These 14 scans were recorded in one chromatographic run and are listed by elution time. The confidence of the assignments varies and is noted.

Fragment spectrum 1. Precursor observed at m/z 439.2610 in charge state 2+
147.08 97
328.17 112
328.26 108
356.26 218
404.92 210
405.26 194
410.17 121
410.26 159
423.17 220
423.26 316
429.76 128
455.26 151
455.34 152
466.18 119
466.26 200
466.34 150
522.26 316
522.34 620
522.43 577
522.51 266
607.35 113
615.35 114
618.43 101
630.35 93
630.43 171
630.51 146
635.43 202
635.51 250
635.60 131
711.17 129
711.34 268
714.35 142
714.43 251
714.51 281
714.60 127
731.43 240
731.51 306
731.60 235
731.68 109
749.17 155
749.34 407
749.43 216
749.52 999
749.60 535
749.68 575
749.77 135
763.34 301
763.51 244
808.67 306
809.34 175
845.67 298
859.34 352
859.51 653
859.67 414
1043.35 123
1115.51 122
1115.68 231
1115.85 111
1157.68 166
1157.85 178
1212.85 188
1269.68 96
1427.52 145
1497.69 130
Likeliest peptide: GANLVYIK
Confidence: fairly confident
Modifications: none
Elemental formula: C41H68N10O11
Measured neutral mass: 876.507 Da
Annotation:
147.08 y1
356.26 b4
405.26 y3-H2O
423.26 y3
455.34 b5
522.34 y4
618.43 b6
635.51 y5
714.51 b7-NH3
731.51 b7
749.52 y6

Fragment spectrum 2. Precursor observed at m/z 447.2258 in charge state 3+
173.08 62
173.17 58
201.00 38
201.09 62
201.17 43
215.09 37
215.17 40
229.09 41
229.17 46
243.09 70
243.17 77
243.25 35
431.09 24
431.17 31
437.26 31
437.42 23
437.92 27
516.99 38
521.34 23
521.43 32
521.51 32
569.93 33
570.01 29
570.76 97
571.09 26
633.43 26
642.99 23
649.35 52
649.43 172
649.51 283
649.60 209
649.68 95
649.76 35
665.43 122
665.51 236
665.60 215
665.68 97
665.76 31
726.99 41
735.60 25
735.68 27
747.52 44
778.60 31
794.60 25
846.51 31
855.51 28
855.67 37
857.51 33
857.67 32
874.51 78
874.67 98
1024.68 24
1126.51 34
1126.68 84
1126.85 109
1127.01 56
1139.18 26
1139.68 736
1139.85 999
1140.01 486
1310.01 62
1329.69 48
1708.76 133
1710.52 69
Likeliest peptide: unidentified
Measured neutral mass: 1338.656 Da

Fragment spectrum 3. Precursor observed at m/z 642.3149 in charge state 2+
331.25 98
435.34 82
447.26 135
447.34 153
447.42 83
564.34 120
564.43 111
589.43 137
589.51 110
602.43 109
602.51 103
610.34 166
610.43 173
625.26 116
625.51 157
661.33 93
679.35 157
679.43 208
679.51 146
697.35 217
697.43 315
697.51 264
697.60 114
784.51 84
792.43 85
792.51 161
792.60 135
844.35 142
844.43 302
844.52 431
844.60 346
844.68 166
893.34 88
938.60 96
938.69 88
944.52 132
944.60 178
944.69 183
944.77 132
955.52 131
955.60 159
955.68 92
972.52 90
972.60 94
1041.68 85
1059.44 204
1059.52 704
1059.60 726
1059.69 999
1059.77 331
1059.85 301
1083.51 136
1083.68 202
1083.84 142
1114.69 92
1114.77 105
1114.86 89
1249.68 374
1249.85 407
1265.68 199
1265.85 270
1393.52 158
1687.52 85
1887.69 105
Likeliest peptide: LSQYLDEPYR
Confidence: fairly confident
Modifications: none
Elemental formula: C58H86N14O19
Measured neutral mass: 1282.615 Da
Annotation:
435.34 y3
564.34 y4
661.33 y5-H2O
679.43 y5
792.51 y6
938.60 y7-NH3
955.60 y7
1083.68 y8

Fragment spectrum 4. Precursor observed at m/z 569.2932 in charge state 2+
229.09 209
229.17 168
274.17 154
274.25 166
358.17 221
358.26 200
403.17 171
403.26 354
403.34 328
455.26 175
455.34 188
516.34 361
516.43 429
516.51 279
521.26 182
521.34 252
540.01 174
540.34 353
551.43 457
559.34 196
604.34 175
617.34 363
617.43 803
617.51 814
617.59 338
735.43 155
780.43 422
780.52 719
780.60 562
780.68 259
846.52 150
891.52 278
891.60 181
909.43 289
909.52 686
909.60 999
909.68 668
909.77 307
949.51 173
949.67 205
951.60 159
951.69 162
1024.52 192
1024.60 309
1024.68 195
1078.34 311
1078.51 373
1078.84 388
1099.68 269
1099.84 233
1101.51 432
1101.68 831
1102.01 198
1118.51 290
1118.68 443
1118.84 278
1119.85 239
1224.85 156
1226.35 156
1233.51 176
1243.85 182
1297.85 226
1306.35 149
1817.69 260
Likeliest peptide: IDEYTLEVR
Confidence: fairly confident
Modifications: none
Elemental formula: C50H80N12O18
Measured neutral mass: 1136.572 Da
Annotation:
229.09 b2
274.25 y2
358.17 b3
403.26 y3
455.34 y7(2+)
516.43 y4
521.34 b4
604.34 b5-H2O
617.51 y5
735.43 b6
780.52 y6
846.52 b7-H2O
891.52 y7-H2O
909.60 y7
1024.60 y8

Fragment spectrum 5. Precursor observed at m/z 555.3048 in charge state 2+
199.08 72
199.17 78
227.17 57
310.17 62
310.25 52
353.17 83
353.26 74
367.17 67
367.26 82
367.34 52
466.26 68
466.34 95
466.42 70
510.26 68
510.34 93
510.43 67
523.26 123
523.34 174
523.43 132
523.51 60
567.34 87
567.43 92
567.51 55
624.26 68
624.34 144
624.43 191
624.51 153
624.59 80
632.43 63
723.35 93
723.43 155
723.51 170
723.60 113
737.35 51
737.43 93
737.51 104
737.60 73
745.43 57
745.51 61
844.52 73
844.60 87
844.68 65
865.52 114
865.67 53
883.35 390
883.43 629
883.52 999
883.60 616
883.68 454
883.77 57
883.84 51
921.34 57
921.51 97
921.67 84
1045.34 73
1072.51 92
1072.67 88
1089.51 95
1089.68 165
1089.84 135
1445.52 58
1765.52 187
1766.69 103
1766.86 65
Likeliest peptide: LIC(+57.02)NVSIYK
Confidence: tentative
Measured neutral mass: 1108.595 Da
Annotation:
199.17 a2
227.17 b2
310.17 y2
353.26 y6-H2O(2+)
510.34 y4
723.51 y6
865.52 y7-H2O
883.52 y7

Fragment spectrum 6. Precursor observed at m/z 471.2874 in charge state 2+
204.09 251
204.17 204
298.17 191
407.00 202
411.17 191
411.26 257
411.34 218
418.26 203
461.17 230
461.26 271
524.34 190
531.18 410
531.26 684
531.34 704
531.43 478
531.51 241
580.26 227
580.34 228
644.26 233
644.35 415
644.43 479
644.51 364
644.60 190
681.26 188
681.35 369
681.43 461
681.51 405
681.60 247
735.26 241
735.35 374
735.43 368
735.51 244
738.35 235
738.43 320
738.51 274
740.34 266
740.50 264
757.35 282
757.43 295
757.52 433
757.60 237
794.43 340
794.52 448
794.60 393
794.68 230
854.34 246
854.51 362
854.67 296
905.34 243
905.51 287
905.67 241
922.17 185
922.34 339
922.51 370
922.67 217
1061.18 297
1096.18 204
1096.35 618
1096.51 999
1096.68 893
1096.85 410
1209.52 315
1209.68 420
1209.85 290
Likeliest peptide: SPLILVDGK
Confidence: fairly confident
Modifications: none
Elemental formula: C43H76N10O13
Measured neutral mass: 940.560 Da
Annotation:
204.09 y2
298.17 b3
411.26 b4
418.26 y4
524.34 b5
531.34 y5
644.43 y6
738.43 b7
740.50 y7-NH3
757.52 y7
854.51 y8

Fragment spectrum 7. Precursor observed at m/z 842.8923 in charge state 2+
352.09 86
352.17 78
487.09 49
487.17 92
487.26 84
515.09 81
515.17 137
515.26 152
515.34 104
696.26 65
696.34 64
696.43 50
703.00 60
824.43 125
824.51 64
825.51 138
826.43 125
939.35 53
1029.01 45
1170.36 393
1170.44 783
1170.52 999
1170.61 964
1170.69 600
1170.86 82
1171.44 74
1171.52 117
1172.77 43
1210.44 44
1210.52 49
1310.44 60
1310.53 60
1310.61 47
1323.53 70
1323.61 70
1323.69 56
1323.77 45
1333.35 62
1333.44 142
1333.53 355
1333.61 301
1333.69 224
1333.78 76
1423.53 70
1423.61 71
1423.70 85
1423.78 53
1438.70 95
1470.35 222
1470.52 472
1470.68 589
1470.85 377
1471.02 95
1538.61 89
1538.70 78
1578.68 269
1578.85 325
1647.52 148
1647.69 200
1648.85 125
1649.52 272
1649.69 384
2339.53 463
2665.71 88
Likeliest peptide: ITHYPNC(+57.02)NFYLDK
Confidence: fairly confident
Modifications: carbamidomethylation on C7
Elemental formula: C77H109N19O22S
Measured neutral mass: 1683.770 Da
Annotation:
352.09 b3
487.17 a4
515.26 b4
1170.52 y9
1310.44 b10
1333.53 y10
1423.70 b11
1470.68 y11
1538.61 b12

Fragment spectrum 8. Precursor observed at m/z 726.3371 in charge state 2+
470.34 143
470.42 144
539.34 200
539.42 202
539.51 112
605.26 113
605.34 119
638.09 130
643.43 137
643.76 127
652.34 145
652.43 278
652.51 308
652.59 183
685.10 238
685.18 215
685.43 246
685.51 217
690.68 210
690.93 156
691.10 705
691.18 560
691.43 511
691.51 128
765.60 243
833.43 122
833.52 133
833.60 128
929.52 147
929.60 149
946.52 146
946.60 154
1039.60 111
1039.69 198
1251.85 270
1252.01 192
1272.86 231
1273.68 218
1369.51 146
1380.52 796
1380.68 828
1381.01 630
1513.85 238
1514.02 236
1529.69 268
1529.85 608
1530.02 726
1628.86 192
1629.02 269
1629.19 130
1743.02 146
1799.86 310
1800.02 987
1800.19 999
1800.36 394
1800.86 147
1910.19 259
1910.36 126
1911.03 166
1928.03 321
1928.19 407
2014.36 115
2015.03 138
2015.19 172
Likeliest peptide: unknown
Measured neutral mass: 1450.660 Da

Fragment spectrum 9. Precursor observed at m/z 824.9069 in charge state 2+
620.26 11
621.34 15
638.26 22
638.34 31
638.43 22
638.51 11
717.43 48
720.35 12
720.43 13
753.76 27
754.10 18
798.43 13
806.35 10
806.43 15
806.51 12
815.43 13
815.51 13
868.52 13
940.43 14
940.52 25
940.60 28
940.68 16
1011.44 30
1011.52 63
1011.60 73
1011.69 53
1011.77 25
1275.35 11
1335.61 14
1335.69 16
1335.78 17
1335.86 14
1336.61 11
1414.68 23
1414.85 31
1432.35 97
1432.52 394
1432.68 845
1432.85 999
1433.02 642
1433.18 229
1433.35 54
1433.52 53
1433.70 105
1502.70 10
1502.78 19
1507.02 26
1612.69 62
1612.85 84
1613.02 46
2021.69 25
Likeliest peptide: DTPPNIATSEYLAEK
Confidence: leaning
Measured neutral mass: 1647.799 Da
Annotation:
638.34 b6
940.60 y8
1011.60 y9
1414.85 y13-H2O
1432.85 y13
1502.78 b14

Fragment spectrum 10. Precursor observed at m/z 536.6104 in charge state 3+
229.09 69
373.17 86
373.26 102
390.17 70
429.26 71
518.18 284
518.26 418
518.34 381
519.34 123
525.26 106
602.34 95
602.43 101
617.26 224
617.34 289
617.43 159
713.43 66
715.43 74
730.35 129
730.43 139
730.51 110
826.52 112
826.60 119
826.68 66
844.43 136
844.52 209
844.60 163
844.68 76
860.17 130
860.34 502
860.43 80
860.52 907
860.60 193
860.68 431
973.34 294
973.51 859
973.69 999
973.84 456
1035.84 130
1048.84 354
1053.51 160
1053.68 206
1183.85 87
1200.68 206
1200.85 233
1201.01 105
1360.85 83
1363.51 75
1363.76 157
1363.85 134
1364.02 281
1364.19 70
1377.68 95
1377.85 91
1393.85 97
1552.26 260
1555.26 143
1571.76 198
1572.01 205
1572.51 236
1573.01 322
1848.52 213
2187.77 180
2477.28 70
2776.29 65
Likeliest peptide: EDYQVIDEKDLLK
Confidence: fairly confident
Modifications: none
Elemental formula: C71H114N16O26
Measured neutral mass: 1606.809 Da
Annotation:
373.17 y3 or y6(2+)
390.17 b3-H2O
518.26 b4-H2O
617.34 b5-H2O
730.43 b6-H2O
860.52 y7
973.69 y8
1183.85 y10-NH3
1200.85 y10
1364.02 y11

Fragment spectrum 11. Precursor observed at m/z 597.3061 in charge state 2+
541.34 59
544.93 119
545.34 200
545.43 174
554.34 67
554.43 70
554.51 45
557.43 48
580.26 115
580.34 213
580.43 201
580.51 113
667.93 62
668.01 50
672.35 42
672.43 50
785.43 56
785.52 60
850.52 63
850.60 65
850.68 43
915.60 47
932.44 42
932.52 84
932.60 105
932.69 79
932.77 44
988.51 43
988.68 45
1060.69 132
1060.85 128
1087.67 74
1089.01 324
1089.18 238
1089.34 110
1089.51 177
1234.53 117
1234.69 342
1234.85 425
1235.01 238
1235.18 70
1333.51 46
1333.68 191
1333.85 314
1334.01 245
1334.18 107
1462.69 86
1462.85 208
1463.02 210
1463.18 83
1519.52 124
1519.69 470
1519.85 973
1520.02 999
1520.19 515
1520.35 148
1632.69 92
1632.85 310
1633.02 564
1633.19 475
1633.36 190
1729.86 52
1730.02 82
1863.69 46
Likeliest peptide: DDITNLLFKD
Confidence: leaning
Measured neutral mass: 1192.598 Da
Annotation:
541.34 b5-H2O
672.43 b6
785.52 b7
850.60 y7
915.60 b8-NH3
932.60 b8
1060.69 b9

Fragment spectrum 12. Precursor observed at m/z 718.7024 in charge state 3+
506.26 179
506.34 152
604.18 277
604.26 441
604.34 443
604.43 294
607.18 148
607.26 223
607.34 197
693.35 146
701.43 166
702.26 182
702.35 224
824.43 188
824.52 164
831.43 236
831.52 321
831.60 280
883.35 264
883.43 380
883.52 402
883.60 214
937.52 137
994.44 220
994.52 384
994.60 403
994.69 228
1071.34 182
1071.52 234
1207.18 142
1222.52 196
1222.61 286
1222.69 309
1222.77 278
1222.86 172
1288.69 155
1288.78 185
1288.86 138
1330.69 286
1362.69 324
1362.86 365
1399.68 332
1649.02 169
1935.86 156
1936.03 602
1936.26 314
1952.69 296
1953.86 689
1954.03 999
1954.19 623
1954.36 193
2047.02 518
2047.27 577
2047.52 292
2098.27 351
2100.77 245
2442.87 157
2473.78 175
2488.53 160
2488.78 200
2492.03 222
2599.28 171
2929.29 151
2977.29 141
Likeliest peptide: VTPGQDIILGNYYLTTEEK
Confidence: fairly confident
Modifications: none
Elemental formula: C97H152N22O33
Measured neutral mass: 2153.085 Da
Annotation:
506.26 y4
607.26 y5
693.35 b7-H2O
702.35 y6-H2O
824.43 b8
883.52 y7
937.52 b9
994.60 b10
1330.69 y11
1649.02 b15
1954.03 y17

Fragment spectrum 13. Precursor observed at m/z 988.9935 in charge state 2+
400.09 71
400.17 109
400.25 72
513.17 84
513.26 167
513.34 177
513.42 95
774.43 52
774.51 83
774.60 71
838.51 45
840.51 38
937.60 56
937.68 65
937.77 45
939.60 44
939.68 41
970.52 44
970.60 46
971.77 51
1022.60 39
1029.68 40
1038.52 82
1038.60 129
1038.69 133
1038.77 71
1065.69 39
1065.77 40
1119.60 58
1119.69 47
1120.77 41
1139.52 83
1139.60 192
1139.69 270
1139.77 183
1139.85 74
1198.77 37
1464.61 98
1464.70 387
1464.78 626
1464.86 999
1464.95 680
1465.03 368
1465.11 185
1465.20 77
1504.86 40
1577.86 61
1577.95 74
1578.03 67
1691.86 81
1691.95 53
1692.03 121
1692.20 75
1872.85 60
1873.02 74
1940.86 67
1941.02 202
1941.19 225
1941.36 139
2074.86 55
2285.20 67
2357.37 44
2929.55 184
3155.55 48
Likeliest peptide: (+57.02)-DLNLPDITTYEQLEQK
Confidence: tentative
Measured neutral mass: 1975.972 Da
Annotation:
400.17 b3
513.34 b4
774.51 y6
838.51 b7
937.68 y7
939.60 b8
1022.60 b9-H2O
1038.69 y8
1139.69 y9
1464.86 y12
1577.95 y13
1692.03 y14

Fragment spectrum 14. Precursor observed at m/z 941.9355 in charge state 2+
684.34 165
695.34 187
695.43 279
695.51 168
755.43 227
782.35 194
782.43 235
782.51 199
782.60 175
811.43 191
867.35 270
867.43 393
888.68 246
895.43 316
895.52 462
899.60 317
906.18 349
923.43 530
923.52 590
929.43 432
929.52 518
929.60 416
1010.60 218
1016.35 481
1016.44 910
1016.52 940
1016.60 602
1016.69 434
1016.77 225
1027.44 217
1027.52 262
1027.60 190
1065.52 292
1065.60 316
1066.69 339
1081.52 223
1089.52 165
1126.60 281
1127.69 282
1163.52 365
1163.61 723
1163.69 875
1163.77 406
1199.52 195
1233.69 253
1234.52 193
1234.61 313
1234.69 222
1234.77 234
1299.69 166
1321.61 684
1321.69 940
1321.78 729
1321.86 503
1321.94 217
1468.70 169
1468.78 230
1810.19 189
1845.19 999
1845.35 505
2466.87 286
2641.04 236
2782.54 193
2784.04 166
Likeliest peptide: EDLGFSAFSFSYVTNAK
Confidence: fairly confident
Modifications: none
Elemental formula: C87H123N19O28
Measured neutral mass: 1881.856 Da
Annotation:
695.43 y6
782.43 y7
867.43 b8
929.52 y8
1016.52 y9
1163.69 y10
1234.61 y11
1321.69 y12
1468.78 y13

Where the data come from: Species listed for the study: Mycoplasmoides genitalium G37 and Mycoplasma mycoides subsp. capri str. GM12. Sample conditions: strain: JCVI-Syn3A; material: membrane-enriched cell fraction; genotype: synthetic minimal genome; medium: SP4 medium with 3 mg/mL maltose; time: stationary phase; extract: trypsin/Lys-C digest, C18 cleanup. Proteins were subjected to digestion with trypsin. The instrument was LTQ Orbitrap Velos Pro. Fragments were measured at unit resolution, so match them within 0.5 m/z.